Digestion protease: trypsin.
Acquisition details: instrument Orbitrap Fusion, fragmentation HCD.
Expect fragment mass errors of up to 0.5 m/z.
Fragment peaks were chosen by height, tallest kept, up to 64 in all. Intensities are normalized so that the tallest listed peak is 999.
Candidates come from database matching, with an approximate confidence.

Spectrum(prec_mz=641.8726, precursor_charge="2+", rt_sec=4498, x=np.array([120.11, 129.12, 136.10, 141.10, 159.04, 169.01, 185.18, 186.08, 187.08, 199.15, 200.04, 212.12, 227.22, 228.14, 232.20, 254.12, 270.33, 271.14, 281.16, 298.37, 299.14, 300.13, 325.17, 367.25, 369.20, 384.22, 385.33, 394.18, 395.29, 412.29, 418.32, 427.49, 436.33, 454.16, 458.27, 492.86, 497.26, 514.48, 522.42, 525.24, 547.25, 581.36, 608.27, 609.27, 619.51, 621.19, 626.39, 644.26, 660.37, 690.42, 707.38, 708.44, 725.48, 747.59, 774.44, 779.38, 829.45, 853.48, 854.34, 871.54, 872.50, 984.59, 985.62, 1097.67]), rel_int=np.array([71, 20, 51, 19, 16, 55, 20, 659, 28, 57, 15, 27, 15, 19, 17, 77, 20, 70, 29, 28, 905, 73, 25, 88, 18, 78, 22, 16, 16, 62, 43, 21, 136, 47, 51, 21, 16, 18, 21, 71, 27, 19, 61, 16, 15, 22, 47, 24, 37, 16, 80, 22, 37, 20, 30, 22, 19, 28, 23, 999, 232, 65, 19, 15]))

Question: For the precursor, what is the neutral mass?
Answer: With 1.00728 as the proton mass, (m/z − 1.00728) × 2 = 1281.731 Da.

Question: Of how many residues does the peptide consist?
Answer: Length: 12 residues.

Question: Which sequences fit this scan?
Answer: ANLIPNLEATVK
Estimated probability: 0.99

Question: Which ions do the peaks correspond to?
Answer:
m/z 169.01: b2-NH3
m/z 186.08: b2
m/z 271.14: a3
m/z 281.16: b3-H2O
m/z 299.14: b3
m/z 384.22: a4
m/z 395.29: b4-NH3
m/z 412.29: b4
m/z 418.32: y4
m/z 436.33: y8^2
m/z 492.86: y9^2
m/z 547.25: y5
m/z 660.37: y6
m/z 774.44: y7
m/z 853.48: y8-H2O
m/z 871.54: y8
m/z 872.50: y8+i
m/z 984.59: y9
m/z 985.62: y9+i

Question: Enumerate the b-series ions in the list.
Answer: b2, b3 and b4.